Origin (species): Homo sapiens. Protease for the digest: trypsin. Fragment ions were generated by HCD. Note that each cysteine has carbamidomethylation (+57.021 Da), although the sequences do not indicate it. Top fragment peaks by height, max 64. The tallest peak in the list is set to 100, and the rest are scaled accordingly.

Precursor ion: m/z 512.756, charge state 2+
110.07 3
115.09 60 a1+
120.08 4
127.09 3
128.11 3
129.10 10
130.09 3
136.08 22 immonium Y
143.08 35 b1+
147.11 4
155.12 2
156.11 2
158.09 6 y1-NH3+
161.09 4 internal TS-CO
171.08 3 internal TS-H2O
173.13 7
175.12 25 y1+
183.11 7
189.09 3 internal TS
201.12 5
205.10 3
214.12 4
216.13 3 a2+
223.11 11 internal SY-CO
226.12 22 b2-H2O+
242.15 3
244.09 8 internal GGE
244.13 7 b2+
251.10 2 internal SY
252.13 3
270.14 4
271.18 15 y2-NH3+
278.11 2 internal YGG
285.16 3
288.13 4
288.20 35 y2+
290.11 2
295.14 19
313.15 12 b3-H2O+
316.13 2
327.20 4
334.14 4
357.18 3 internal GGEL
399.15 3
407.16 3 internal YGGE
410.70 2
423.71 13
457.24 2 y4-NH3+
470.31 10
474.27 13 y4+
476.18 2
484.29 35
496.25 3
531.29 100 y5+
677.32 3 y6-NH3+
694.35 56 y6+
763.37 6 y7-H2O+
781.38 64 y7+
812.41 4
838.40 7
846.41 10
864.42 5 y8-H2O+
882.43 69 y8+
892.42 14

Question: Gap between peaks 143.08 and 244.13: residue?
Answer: gap=101.05; residue=threonine (T); residue mass=101.05

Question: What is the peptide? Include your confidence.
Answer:
#1 (+43.01)-VTSYGGELR (99%)

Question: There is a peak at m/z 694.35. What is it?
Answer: m/z 694.35 is due to y6+, that is, the last 6 residues (YGGELR), charge 1+.